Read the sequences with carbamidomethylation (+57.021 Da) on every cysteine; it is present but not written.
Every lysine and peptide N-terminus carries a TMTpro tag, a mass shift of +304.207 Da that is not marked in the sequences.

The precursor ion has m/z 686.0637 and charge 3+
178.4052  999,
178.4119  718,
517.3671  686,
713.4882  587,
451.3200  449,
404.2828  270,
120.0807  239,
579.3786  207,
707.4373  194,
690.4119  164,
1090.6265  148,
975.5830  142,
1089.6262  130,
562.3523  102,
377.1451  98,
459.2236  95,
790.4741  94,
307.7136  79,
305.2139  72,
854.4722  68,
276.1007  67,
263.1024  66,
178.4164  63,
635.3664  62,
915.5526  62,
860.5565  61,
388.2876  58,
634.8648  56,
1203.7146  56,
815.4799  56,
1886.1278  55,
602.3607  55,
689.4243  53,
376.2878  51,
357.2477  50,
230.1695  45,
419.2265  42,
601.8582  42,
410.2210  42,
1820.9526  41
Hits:
  VLPVFDNLM[Oxidation]QQK - 0.99
Theoretical neutral mass: 2055.1684 Da; Precursor error: +0.4 ppm; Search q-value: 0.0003; Taxon: Homo sapiens; Measured neutral mass: 2055.169 Da; Peptide ends: one end was not made by the enzyme; Stretches of unproven order: P3-V4
Matched peaks: 120.0807: F immonium, 263.1024: internal FD, 276.1007: internal M[Oxidation]Q, 305.2139: intact tag, 376.2878: a1, 377.1451: internal FDN, 404.2828: b1, 419.2265: y4-NH3++, 451.3200: y1, 459.2236: internal PVFD, 517.3671: b2, 562.3523: y2-NH3, 579.3786: y2, 689.4243: y3-H2O, 690.4119: y3-NH3, 707.4373: y3, 713.4882: b4, 790.4741: y4-CH4SO, 854.4722: y4, 860.5565: b5, 975.5830: b6, 1089.6262: b7, 1090.6265: b7 isotope

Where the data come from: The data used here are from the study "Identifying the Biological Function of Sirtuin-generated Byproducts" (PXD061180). Material from Homo sapiens was analysed. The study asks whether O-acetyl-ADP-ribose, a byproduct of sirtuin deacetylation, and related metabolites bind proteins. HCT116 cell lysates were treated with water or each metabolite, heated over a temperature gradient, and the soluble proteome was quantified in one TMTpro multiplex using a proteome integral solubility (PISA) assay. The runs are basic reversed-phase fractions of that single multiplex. The sample: strain: HCT116; material: cell lysate; extract: soluble fraction after 48-58 °C heat gradient; multiplexed treatments: water control, O-acetyl-ADP-ribose, ADP-ribose, nicotinamide, NAD, AMP (1 mM each). Peptides were generated by digestion with trypsin. Instrument: Orbitrap Fusion Lumos, HCD.